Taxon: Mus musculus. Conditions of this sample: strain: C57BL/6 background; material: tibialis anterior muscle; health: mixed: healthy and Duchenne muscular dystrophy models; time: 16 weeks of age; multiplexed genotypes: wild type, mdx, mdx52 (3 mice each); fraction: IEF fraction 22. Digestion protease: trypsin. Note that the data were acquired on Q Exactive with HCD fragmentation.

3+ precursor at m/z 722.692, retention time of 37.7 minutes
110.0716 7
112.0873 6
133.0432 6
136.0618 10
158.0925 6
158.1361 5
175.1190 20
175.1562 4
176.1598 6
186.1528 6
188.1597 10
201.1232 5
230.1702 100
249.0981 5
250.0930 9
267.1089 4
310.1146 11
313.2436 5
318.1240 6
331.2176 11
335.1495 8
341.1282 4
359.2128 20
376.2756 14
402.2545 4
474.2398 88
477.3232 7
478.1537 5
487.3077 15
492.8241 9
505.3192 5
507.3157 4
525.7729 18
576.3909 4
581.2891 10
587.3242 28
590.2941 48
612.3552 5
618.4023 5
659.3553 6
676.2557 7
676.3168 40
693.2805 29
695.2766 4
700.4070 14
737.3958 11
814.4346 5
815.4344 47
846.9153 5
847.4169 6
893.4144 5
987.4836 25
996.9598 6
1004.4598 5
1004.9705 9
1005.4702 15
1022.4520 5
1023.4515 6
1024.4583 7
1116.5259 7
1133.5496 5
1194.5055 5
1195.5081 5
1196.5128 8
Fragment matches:
| m/z | ion |
|---|---|
| 230.1702 | intact tag |
| 474.2398 | b2 |
| 590.2941 | y7^2+ |
| 815.4344 | b5 |
| 676.3168 | y9^2+ |
| 693.2805 | y5 |
| 587.3242 | b3 |
| 987.4836 | b7 |
| 359.2128 | b1 |
| 175.1190 | y1 |
| 525.7729 | y6^2+ |
| 487.3077 | int EK(+229.16) |
| 700.4070 | b4 |
| 331.2176 | a1 |
| 737.3958 | b9^2+ |
| 581.2891 | y7-18^2+ |
| 335.1495 | y2 |
| 676.2557 | y5-17 |
| 1116.5259 | b8 |
| 158.0925 | y1-17 |
| 659.3553 | int GDEK(+229.16) |
| 133.0432 | Imm-C(cam) |
| 112.0873 | Imm-R-17 |
| 318.1240 | y2-17 |
| 847.4169 | y12^2+ iso1 |
| 478.1537 | y3-17 |
| 846.9153 | y12^2+ |
Leading candidate: (+229.16)-EDILDGDEK(+229.16)PTC(+57.02)C(+57.02)R (near certain)
PTMs: a TMT 6/10/11-plex tag on the N-terminus, a TMT 6/10/11-plex tag on K9, carbamidomethylation on C12 and carbamidomethylation on C13 | Calculated mass: 2165.0498 Da | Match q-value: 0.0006 | Protein match: Ubiquitin carboxyl-terminal hydrolase 2 (Usp2, O88623)